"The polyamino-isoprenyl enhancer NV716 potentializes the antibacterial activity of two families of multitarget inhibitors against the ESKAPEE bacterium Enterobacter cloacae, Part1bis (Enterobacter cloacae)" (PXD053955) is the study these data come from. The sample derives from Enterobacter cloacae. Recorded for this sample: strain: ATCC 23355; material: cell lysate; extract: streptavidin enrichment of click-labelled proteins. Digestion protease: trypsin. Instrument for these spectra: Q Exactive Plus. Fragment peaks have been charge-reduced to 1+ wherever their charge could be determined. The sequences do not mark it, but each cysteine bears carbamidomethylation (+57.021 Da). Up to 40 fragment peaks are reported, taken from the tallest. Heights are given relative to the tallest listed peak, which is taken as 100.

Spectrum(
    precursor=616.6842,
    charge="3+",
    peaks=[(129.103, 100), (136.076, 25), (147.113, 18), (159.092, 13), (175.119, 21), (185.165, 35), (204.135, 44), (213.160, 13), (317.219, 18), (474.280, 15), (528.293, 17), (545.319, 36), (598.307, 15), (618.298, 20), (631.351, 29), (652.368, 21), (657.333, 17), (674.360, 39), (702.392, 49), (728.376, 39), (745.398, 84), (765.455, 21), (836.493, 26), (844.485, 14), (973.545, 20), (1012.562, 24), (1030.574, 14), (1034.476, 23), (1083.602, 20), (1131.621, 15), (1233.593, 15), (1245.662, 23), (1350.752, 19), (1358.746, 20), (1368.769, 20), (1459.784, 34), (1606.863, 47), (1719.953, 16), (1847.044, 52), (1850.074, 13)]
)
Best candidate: KLFTLNTGHAITAYLGK 99%
PTMs: none | Formula: C86H138N22O23 | Monoisotopic mass: 1847.0305 Da | Mass error: +0.1 ppm | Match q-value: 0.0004
Peak annotations:
129.103 y1-H2O+
1606.863 y15+
204.135 y2+
1459.784 y14+
836.493 y8+
136.076 imm(Y)
1012.562 b9+
1245.662 y12+
652.368 y6+
765.455 y7+
973.545 y9+
1083.602 b10+
1358.746 y13+
1368.769 b13+
1350.752 b13-H2O+
317.219 y3+
147.113 y1+
1719.953 y16+
1131.621 y11+
1030.574 y10+